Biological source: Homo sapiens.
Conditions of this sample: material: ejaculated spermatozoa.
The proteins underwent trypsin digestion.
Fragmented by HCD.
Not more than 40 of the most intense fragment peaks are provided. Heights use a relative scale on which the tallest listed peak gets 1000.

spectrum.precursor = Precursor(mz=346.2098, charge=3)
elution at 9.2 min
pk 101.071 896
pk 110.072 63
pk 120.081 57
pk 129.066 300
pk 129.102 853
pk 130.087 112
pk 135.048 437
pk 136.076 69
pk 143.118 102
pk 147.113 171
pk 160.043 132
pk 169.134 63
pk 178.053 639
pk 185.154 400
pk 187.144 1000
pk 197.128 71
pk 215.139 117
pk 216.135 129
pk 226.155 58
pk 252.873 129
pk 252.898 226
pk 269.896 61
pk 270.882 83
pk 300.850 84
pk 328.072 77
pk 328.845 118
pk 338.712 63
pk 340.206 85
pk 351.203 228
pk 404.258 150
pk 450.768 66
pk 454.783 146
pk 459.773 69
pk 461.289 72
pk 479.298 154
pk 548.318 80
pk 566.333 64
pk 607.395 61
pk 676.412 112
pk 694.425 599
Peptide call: GATISKKGFK
Confidence: near certain, 99%
PTMs: none; Calculated mass: 1035.6077 Da; Cleavages seen: 7 of 9; Protein match: Histone H2B type 1-A (H2BC1, Q96A08); Position in protein: 8-17; Taxon: Homo sapiens; Neutral mass: 1035.608 Da
Ions assigned: 101.07 -> a2 | 129.10 -> y1-H2O | 694.43 -> y6 | 129.07 -> b2 | 351.20 -> y3 | 147.11 -> y1 | 479.30 -> y4 | 404.26 -> y7++ | 454.78 -> y8++ | 130.09 -> y1-NH3 | 676.41 -> y6-H2O | 340.21 -> parent-H2O+++ | 461.29 -> y4-H2O | 338.71 -> y6-H2O++ | 607.40 -> y5 | 120.08 -> imm. F